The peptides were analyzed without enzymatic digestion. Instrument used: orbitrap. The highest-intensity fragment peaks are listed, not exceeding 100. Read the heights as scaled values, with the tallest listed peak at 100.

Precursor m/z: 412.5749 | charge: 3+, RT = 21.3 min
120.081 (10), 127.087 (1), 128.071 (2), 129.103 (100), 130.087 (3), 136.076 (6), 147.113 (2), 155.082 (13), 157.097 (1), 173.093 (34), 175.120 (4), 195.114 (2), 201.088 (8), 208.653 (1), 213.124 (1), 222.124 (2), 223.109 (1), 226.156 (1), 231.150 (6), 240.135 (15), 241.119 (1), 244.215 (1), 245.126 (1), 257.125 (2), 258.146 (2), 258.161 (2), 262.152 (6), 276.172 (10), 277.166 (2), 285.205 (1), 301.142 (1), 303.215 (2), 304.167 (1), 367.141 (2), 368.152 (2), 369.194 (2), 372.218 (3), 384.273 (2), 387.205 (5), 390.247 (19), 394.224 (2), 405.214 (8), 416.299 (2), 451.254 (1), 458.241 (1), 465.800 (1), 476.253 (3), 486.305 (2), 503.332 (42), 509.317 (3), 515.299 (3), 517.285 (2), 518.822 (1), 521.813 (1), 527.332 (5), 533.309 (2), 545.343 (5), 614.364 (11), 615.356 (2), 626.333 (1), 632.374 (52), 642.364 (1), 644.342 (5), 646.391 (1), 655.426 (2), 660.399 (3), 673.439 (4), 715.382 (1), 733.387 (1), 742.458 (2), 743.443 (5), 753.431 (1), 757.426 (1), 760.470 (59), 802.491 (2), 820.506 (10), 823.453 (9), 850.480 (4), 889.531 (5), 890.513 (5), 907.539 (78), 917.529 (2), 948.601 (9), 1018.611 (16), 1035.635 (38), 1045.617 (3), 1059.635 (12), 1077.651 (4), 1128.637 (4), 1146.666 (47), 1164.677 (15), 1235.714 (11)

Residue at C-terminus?
That is serine (S).

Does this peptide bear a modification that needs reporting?
Modifications to report: none.

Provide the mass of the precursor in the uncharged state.
A neutral mass of 1234.703 Da follows from (m/z − 1.00728) × 3.

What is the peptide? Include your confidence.
AEKFKELKRS
Certainty: 0.99

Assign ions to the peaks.
120.081,imm(F)
173.093,a2
201.088,b2
240.135,int. EK-H2O
245.126,y2-NH3
258.146,int. EK
262.152,y2
276.172,int. KF
285.205,int. KR
387.205,int. EKF-H2O
390.247,y3
405.214,int. EKF
458.241,b4-H2O
476.253,b4
486.305,y4-NH3
503.332,y4
509.317,y8-H2O++
527.332,int. ELKR
533.309,int. EKFK
614.364,y5-H2O
632.374,y5
715.382,b6-H2O
733.387,b6
742.458,y6-H2O
743.443,y6-NH3
760.470,y6
889.531,y7-H2O
890.513,y7-NH3
907.539,y7
1018.611,y8-NH3
1035.635,y8
1146.666,y9-H2O
1164.677,y9
1235.714,parent